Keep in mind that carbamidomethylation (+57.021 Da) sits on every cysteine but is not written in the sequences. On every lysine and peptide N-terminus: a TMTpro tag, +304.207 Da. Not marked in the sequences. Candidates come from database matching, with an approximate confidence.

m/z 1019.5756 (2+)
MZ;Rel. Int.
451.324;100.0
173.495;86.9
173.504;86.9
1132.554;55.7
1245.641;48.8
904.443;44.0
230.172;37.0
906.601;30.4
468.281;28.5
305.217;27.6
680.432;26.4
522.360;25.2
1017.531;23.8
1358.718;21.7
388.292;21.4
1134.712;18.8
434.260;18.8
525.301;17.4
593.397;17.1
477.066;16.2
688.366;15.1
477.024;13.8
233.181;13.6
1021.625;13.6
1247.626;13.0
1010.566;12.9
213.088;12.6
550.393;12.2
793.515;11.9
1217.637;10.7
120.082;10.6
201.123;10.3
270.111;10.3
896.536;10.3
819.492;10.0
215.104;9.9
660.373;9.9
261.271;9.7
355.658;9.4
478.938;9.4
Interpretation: YGYTDIDLLSAAK 99%
Modified residues: only the fixed ones
Molecular formula: C81[13C]14H150N16[15N]4O28
Precursor mass error: +4.3 ppm
Explained intensity: 58%
Protein: TGF-beta-activated kinase 1 and MAP3K7-binding protein 1 (Tab1, Q8CF89)
Residues whose order the peaks leave open: T4-D5
Marked peaks:
201.123: internal LS
305.217: tag ion
451.324: y1
468.281: b1
522.360: y2
525.301: b2
593.397: y3
660.373: a3
680.432: y4
688.366: b3
793.515: y5
904.443: b5
906.601: y6
1010.566: precursor-18(2+)
1017.531: b6
1021.625: y7
1132.554: b7
1134.712: y8
1217.637: a8
1245.641: b8
1358.718: b9

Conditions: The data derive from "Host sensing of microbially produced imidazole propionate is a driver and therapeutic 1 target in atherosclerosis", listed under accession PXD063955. Source organism: Mus musculus. The proteins were cleaved with trypsin. Tandem mass spectra were obtained on Orbitrap Fusion by means of HCD fragmentation.